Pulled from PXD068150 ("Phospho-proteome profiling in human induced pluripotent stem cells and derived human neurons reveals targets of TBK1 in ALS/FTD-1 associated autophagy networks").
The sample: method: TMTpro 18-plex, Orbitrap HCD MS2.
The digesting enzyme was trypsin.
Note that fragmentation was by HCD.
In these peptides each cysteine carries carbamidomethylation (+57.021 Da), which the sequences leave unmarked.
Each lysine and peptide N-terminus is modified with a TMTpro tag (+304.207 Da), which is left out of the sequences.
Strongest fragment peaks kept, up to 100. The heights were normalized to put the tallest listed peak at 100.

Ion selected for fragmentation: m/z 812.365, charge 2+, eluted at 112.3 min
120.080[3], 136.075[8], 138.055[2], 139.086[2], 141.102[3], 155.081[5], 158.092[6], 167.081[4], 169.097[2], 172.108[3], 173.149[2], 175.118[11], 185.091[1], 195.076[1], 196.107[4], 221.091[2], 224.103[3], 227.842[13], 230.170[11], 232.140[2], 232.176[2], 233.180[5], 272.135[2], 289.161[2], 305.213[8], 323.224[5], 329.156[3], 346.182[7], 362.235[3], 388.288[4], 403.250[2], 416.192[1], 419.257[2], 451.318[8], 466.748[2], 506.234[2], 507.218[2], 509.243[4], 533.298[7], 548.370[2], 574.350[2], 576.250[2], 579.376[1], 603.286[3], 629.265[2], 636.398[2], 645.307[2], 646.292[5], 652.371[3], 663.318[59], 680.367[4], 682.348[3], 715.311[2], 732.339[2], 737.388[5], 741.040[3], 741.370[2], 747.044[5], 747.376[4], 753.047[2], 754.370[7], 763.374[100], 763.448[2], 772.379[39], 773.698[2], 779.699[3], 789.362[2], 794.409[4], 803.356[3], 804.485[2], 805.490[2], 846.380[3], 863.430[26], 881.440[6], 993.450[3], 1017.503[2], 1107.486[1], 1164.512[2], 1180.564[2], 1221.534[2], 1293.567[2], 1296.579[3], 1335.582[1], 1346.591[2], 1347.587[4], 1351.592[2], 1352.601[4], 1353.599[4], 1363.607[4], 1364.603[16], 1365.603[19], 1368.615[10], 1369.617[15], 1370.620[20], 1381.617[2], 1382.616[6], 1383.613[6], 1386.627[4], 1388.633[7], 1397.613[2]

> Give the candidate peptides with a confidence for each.
GGNFGGS[Phospho]PGYGGGR
Confidence in the match: 99%

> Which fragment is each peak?
120.080 = Imm-F, 136.075 = Imm-Y, 155.081 = internal PG, 158.092 = y1-NH3, 175.118 = y1, 221.091 = internal GY, 232.140 = y2, 272.135 = y3-NH3, 289.161 = y3, 305.213 = whole tag, 329.156 = y4-NH3, 346.182 = y4, 362.235 = b1, 419.257 = b2, 509.243 = y5, 533.298 = b3, 646.292 = y7-NH3, 652.371 = a4, 663.318 = y7, 680.367 = b4, 732.339 = y8-H3PO4, 737.388 = b5, 763.374 = p-H3PO4++, 789.362 = y9-H3PO4, 794.409 = b6, 803.356 = p-H2O++, 846.380 = y10-H3PO4, 863.430 = b7-H3PO4, 993.450 = y11-H3PO4, 1017.503 = b9-H3PO4, 1107.486 = y12-H3PO4, 1164.512 = y13-H3PO4, 1180.564 = b10-H3PO4

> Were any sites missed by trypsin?
Zero missed sites.